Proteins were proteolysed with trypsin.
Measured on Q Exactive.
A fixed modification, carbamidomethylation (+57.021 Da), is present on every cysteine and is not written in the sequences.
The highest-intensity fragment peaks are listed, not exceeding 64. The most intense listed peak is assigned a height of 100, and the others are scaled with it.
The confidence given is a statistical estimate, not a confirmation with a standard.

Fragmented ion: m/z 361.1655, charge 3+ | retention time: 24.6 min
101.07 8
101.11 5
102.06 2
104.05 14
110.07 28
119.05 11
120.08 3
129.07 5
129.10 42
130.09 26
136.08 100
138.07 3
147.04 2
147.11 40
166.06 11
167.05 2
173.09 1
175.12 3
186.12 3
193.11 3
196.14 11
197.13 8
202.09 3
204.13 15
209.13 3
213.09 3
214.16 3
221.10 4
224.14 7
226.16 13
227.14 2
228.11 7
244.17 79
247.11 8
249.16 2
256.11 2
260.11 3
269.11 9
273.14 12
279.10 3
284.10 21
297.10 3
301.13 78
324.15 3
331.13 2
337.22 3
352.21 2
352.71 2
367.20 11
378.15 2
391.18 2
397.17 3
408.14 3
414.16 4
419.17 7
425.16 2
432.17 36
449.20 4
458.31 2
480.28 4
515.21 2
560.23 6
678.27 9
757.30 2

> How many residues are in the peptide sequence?
It contains 8 residues.

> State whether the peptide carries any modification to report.
No, nothing to report.

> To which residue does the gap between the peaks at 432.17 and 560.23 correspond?
Here the gap is 128.06, a match for glutamine (Q) with its residue mass of 128.06.

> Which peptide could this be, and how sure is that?
1. YHMQYDPK, 0.99

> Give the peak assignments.
147.11 [y1]; 244.17 [y2]; 391.18 [y6 2+]; 301.13 [b2]; 432.17 [b3]; 560.23 [b4]; 129.10 [y1-H2O]; 130.09 [y1-NH3]; 226.16 [y2-H2O]; 227.14 [y2-NH3]; 414.16 [b3-H2O]; 273.14 [a2]; 260.11 [internal MQ]; 269.11 [internal HM]; 279.10 [internal YD]; 397.17 [internal HMQ]; 101.07 [imm Q]; 101.11 [imm K]; 104.05 [imm M]; 110.07 [imm H]; 136.08 [imm Y]